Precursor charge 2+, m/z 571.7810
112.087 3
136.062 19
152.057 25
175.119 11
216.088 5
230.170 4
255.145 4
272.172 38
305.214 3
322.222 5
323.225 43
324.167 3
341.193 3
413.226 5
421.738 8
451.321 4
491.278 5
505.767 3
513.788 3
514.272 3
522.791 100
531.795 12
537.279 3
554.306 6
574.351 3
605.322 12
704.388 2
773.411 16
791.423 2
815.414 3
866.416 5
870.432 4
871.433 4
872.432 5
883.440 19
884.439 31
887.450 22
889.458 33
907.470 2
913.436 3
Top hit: [TMTpro]-GENVS[Phospho]PR (confidence 0.99)
Formula: C38[13C]7H77N12[15N]2O18P; Calculated monoisotopic mass: 1141.5453 Da; Precursor mass error: +1.8 ppm; Share of listed intensity explained: 42%; Bonds covered: 5 of 6; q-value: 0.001; From protein: Synaptojanin-2 (SYNJ2, O15056); Position in protein: 370-376; Organism: Homo sapiens
Matched peaks: precursor-H3PO4²⁺ = 522.791, y2 = 272.172, b5-H3PO4 = 773.411, b3 = 605.322, y1 = 175.119, y5-H3PO4 = 554.306, b2 = 491.278, y2-NH3 = 255.145, imm(R-NH3) = 112.087, intact tag = 305.214, y3-H3PO4 = 341.193, b4 = 704.388

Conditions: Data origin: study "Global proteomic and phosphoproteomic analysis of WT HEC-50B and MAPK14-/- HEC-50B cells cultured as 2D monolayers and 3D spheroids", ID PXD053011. The material is from Homo sapiens. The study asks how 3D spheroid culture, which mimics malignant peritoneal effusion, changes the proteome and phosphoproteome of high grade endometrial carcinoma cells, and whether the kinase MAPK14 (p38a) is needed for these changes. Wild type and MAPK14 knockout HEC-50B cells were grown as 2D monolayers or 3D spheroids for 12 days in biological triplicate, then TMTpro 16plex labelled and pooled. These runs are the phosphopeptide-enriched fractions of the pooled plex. The sample: strain: HEC-50B; material: cells; time: 12 days culture; extract: phosphopeptides (Fe-NTA enrichment); mixed conditions: wild type and MAPK14 knockout, 2D monolayer and 3D spheroid; fraction: 3. The enzyme used for digestion was trypsin. Acquisition details: instrument Orbitrap Exploris 480, fragmentation HCD.